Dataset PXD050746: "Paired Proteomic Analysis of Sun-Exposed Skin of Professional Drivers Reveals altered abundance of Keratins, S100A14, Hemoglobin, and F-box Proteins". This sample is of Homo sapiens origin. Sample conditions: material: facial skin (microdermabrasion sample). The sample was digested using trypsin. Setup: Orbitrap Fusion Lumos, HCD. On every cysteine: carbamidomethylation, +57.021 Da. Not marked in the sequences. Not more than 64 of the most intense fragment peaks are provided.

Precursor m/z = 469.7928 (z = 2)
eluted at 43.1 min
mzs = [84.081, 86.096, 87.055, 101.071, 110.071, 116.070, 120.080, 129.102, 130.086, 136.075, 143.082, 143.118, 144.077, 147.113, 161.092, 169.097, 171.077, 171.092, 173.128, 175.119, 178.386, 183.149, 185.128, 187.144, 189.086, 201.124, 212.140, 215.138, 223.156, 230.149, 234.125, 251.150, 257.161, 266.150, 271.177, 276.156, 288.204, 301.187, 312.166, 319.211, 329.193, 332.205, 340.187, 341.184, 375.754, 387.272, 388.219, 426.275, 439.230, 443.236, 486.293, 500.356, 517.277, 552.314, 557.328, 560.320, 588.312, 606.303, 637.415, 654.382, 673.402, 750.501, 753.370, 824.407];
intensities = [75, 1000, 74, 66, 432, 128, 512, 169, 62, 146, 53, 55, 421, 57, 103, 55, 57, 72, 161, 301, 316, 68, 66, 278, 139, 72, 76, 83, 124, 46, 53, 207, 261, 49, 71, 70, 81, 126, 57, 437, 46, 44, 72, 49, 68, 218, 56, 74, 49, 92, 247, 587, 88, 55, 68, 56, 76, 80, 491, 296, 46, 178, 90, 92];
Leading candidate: STLHLVLR
Certainty: 0.99
Mods: none | Precursor mass error: +0.2 ppm | Share of listed intensity explained: 51% | Bonds covered: 7 of 7 | Measured neutral mass: 937.571 Da | Residues whose order the peaks leave open: none
Ion assignments:
86.096  L/I immonium
500.356  y(4)
637.415  y(5)
319.211  y(5)^2
110.071  H immonium
175.119  y(1)
187.144  internal-TL-28
387.272  y(3)
251.150  internal-LH
750.501  y(6)
189.086  b(2)
223.156  internal-LH-28
161.092  a(2)
215.138  internal-TL
288.204  y(2)
426.275  y(7)^2
271.177  y(2)-17
375.754  y(6)^2
171.077  b(2)-18
552.314  b(5)
439.230  b(4)